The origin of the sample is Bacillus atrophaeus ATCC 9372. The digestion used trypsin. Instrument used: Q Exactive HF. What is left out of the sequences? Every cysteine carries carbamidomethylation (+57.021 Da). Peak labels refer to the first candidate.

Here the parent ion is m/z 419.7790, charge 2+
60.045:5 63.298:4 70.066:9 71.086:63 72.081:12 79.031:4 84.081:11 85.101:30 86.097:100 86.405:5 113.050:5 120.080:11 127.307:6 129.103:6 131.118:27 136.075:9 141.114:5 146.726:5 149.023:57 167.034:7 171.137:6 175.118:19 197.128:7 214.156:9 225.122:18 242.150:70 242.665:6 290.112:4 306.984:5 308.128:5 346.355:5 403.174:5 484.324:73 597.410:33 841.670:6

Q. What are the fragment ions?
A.
m/z 70.066: imm. P
m/z 72.081: imm. V
m/z 86.097: imm. L/I
m/z 175.118: y1
m/z 197.128: internal PV
m/z 214.156: a2
m/z 225.122: b2-NH3
m/z 242.150: b2
m/z 242.665: y4^2+
m/z 484.324: y4
m/z 597.410: y5

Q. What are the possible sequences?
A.
  LQIPVLR - 0.95

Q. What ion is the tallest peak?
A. For m/z 86.097, the assignment is imm. L/I: the immonium ion of leucine or isoleucine.

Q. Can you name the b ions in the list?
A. b2.

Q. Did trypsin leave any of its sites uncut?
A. No, none.